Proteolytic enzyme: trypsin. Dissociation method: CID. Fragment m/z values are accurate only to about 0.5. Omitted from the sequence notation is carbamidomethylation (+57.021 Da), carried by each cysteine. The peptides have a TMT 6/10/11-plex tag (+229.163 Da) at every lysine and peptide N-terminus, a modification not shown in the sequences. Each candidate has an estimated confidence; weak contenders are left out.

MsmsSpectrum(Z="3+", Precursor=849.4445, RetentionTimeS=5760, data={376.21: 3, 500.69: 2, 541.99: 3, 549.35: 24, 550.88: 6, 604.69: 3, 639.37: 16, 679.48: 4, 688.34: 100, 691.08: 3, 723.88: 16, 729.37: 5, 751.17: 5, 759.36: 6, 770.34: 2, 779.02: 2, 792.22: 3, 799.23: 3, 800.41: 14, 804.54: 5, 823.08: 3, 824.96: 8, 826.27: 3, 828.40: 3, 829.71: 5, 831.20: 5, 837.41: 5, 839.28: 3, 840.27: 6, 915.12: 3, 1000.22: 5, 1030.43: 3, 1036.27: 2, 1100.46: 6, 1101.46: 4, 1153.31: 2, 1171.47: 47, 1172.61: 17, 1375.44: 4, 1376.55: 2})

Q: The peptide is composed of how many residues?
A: The peptide is 20 residues long.

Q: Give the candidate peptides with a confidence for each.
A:
#1 LTTLANGEAAPT(ph)PPPDSEVK (confidence 98%)

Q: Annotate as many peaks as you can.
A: 376.21 y1; 500.69 y7++; 549.35 y8++; 639.37 y10-H3PO4++; 688.34 y10++; 691.08 y4; 723.88 y11++; 729.37 b5; 759.36 y12++; 826.27 b6-NH3; 1000.22 y7; 1100.46 b9; 1101.46 b9 isotope; 1171.47 b10; 1172.61 b10 isotope; 1375.44 y10; 1376.55 y10 isotope